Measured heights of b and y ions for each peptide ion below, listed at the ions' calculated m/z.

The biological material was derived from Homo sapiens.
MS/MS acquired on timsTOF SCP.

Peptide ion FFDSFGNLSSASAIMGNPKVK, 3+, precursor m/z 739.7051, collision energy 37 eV
246.181 54 y2
295.144 68 b2
374.276 21 y3
387.221 26 y7 2+
410.171 95 b3
443.763 32 y8 2+
471.329 100 y4
479.281 9 y9 2+
497.203 35 b4
522.797 40 y10 2+
558.316 36 y11 2+
585.372 30 y5
601.832 22 y12 2+
642.393 92 y6
644.271 12 b5
645.348 54 y13 2+
701.293 29 b6
701.890 9 y14 2+
758.911 18 y15 2+
773.434 76 y7
787.422 75 y16 2+
815.336 29 b7
860.956 28 y17 2+
886.518 49 y8
904.472 38 y18 2+
928.420 19 b8
957.555 10 y9
961.986 24 y19 2+
1015.452 18 b9
1035.520 27 y20 2+
1036.001 12 b20 2+
1044.587 28 y10
1102.484 24 b10
1115.624 20 y11
1202.656 12 y12
1289.688 3 y13
1402.772 21 y14

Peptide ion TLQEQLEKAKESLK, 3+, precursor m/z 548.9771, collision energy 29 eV
260.197 35 y2
343.198 41 b3
347.229 35 y3
402.253 53 y7 2+
466.774 52 y8 2+
472.240 13 b4
476.271 29 y4
523.316 43 y9 2+
585.330 23 b10 2+
587.346 61 y10 2+
604.366 51 y5
651.867 43 y11 2+
675.404 43 y6
713.383 36 b6
715.896 100 y12 2+
772.438 37 y13 2+
803.499 38 y7
932.541 35 y8
970.520 19 b8

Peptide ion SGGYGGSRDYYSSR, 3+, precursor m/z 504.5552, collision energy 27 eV
202.082 5 b3
262.151 3 y2
338.158 5 y5 2+
349.183 16 y3
365.146 4 b4
422.167 4 b5
479.188 2 b6
512.246 5 y4
517.239 7 y8 2+
545.749 17 y9 2+
574.260 100 y10 2+
655.792 38 y11 2+
675.310 27 y5
684.302 51 y12 2+
712.813 30 y13 2+
722.322 4 b8
790.337 7 y6
1000.412 2 b10

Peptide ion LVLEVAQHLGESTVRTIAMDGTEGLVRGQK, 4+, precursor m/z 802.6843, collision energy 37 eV
213.160 55 b2
244.651 43 y4 2+
326.244 48 b3
332.193 73 y3
350.727 69 y6 2+
379.238 40 y7 2+
455.286 100 b4
488.294 8 y4
494.283 37 y9 2+
522.793 63 y10 2+
554.355 37 b5
580.307 20 y11 2+
587.362 63 y5
625.392 31 b6
645.827 64 y12 2+
681.346 40 y13 2+
689.372 59 b13 2+
700.446 15 y6
737.888 41 y14 2+
753.451 26 b7
757.468 91 y7
788.412 37 y15 2+
816.957 41 b15 2+
866.462 8 y16 2+
867.481 48 b16 2+
886.510 36 y8
890.509 32 b8
924.023 49 b17 2+
959.541 41 b18 2+
966.520 37 y18 2+
987.558 53 y9
1044.580 47 y10
1103.068 55 y21 2+
1159.610 31 y22 2+
1161.610 30 b22 2+

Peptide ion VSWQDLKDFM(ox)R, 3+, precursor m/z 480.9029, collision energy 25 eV
356.676 34 y5 2+
469.223 30 y3
470.731 47 y7 2+
534.761 52 y8 2+
584.250 100 y4
627.800 52 y9 2+
671.316 55 y10 2+
712.345 41 y5
940.456 22 y7
1068.514 23 y8

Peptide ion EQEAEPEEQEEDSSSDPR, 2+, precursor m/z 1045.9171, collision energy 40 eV
272.172 100 y2
387.151 66 b3
458.188 66 b4
474.231 78 y4
587.231 81 b5
648.295 8 y6
763.322 28 y7
813.326 38 b7
892.364 47 y8
942.369 21 b8
1149.465 18 y10

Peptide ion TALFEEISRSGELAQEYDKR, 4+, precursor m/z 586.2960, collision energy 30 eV
303.214 58 y2
355.677 93 y5 2+
418.241 100 y3
419.706 92 y6 2+
455.225 64 y7 2+
562.287 36 b5
581.304 47 y4
596.304 81 b11 2+
604.799 57 y10 2+
710.347 56 y5
804.414 20 b7
826.424 74 y14 2+
838.405 85 y6
890.945 66 y15 2+
891.446 54 b8
909.442 59 y7

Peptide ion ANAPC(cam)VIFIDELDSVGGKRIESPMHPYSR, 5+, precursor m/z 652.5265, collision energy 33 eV
257.124 95 b3
262.151 88 y2
330.167 87 y5 2+
425.214 100 y3
444.213 85 y7 2+
487.729 62 y8 2+
514.208 37 b5
522.267 62 y4
552.251 55 y9 2+
613.276 80 b6
659.326 95 y5
726.360 40 b7
790.366 27 y6
807.912 71 y14 2+
857.446 51 y15 2+
887.419 16 y7
958.476 49 y17 2+
974.451 57 y8
1015.018 61 y18 2+
1079.539 85 y19 2+

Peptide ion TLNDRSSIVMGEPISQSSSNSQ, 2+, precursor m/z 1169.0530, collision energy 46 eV
435.183 72 y4
444.209 96 b4
522.215 76 y5
600.310 38 b5
609.247 22 y6
687.342 23 b6
737.306 38 y7
774.374 51 b7
824.338 24 y8
887.458 56 b8
937.422 41 y9
986.527 26 b9
1034.475 100 y10
1117.567 31 b10

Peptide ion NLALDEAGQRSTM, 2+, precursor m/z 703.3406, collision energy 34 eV
228.134 67 b2
299.171 61 b3
412.255 18 b4
494.239 28 y4
527.282 52 b5
622.298 19 y5
656.325 37 b6
679.319 74 y6
727.362 63 b7
750.356 100 y7
879.399 46 y8
994.426 64 y9
1107.510 46 y10
1178.547 24 y11

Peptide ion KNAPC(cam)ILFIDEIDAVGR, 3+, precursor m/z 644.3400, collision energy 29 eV
286.136 42 b5 2+
314.182 36 b3
331.209 43 y3
399.221 23 b7 2+
402.246 45 y4
411.235 32 b4
472.755 58 b8 2+
517.273 58 y5
571.266 34 b5
586.810 28 b10 2+
624.335 16 y11 2+
630.357 24 y6
651.332 29 b11 2+
684.350 100 b6
759.400 9 y7
797.434 12 b7
800.906 23 b14 2+
874.427 25 y8
944.502 18 b8
987.511 67 y9
1057.586 17 b9
1134.579 24 y10
1172.613 17 b10
1301.656 24 b11

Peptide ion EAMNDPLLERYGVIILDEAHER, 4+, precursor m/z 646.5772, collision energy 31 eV
304.162 36 y2
332.127 66 b3
435.209 71 y7 2+
491.751 100 y8 2+
512.258 47 y4
548.293 44 y9 2+
756.327 79 y6
869.411 24 y7
982.495 84 y8

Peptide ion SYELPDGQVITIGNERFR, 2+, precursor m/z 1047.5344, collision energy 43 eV
251.103 100 b2
380.145 79 b3
478.288 83 y3
721.374 67 y5
778.395 31 y6